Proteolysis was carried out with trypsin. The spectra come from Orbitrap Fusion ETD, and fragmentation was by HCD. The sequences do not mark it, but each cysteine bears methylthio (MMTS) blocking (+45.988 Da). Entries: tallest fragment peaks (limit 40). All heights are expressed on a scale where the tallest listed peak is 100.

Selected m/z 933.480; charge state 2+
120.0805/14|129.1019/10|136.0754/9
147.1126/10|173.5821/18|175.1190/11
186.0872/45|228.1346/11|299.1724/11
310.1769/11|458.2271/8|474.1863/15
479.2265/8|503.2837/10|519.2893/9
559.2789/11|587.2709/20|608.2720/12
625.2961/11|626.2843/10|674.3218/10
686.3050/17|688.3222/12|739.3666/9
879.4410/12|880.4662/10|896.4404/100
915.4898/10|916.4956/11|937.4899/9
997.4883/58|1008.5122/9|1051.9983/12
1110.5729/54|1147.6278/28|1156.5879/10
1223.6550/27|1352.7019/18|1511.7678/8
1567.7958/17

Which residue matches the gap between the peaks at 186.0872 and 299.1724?
The gap comes to 113.0852. The residue that fits is leucine or isoleucine (L/I), residue mass 113.0841.

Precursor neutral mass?
The calculation (m/z − 1.00728) × 2 returns 1864.945 Da.

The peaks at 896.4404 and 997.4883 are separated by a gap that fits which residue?
That is a gap of 101.0479, so it matches threonine (T) (residue mass 101.0477).

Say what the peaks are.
{"y(1)-H2O": 129.1019, "immonium Y": 136.0754, "y(1)": 147.1126, "b(2)": 186.0872, "internal-NL": 228.1346, "b(3)": 299.1724, "y(2)": 310.1769, "internal-PLCN": 474.1863, "internal-PLCNI": 587.2709, "b(7)-H2O": 625.2961, "b(7)-NH3": 626.2843, "y(5)": 686.3050, "b(8)-NH3": 739.3666, "y(7)": 896.4404, "y(8)": 997.4883, "y(9)": 1110.5729, "y(10)": 1223.6550, "y(11)": 1352.7019, "y(14)": 1567.7958}

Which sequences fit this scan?
ANLGGTEILTPLCNIYK
Conf.: almost certain